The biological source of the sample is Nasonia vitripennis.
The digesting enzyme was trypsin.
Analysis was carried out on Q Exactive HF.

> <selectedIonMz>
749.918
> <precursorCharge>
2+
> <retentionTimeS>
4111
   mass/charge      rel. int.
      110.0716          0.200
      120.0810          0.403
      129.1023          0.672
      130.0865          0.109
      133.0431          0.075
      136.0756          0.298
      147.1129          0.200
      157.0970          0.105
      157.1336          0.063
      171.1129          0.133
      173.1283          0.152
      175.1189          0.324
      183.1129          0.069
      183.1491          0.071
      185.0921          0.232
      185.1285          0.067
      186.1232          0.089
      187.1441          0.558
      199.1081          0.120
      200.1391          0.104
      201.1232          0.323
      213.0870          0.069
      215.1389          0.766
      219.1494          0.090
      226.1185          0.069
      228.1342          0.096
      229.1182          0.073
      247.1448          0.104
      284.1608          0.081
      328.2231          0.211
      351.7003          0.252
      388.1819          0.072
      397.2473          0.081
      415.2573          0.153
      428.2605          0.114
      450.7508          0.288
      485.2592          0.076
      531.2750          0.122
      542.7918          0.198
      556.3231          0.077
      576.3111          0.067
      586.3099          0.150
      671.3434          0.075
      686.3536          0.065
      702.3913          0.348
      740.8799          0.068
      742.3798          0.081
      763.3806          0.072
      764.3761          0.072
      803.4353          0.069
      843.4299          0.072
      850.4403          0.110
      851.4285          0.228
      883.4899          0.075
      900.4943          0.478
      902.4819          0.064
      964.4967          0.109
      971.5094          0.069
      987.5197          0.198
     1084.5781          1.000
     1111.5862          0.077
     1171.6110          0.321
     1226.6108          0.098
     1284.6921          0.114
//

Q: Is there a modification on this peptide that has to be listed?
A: Nope.

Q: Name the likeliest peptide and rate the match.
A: TLLSPSPTPPVFSR (very strong)

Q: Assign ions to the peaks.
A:
120.0810,imm(F)
157.0970,int(SP-CO)
171.1129,int(PT-CO)
173.1283,int(LS-CO)
175.1189,y1
183.1129,int(LS-H2O)
185.0921,int(SP)
187.1441,a2
199.1081,int(PT)
201.1232,int(LS)
215.1389,b2
219.1494,int(VF-CO)
247.1448,int(VF)
328.2231,b3
397.2473,b4-H2O
415.2573,b4
450.7508,y8 2+
485.2592,y9-H2O 2+
542.7918,y10 2+
586.3099,y11 2+
702.3913,y6
803.4353,y7
900.4943,y8
987.5197,y9
1084.5781,y10
1171.6110,y11
1284.6921,y12